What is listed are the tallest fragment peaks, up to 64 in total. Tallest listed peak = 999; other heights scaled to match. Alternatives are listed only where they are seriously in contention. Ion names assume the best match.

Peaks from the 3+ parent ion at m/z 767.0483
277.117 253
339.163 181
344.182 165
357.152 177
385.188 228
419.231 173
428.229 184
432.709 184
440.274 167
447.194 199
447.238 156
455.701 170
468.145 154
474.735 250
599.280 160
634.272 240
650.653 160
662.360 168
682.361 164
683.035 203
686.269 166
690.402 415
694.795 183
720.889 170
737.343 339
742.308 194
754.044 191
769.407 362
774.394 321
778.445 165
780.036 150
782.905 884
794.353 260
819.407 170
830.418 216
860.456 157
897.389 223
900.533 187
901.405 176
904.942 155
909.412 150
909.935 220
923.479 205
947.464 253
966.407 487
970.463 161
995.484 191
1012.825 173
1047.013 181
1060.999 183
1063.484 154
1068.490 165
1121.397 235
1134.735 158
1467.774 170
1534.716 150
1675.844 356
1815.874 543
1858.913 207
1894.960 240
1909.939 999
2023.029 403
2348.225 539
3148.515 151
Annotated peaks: 1467.774 is y12 | 782.905 is y13(2+) | 904.942 is y15(2+) | 1909.939 is y16 | 2023.029 is y17 | 277.117 is b2 | 774.394 is y13-NH3(2+) | 1675.844 is y14-H2O | 1068.490 is b18-NH3(2+) | 344.182 is internal-EIT
Assignment: FEITDEPPYIHFLNTFTSK
Chance of being right: 40%
Could also be: something unlisted - 60%
Neutral mass: 2298.123 Da

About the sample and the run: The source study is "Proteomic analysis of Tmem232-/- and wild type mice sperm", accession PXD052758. Species sampled: Mus musculus. The sample: material: sperm from caudal epididymis; time: 8 weeks old; multiplexed genotypes: Tmem232 knockout and wild type. Protease used: trypsin. Instrument for these spectra: timsTOF Pro. Processing: isotope clusters collapsed and converted to charge 1; other peaks left as measured.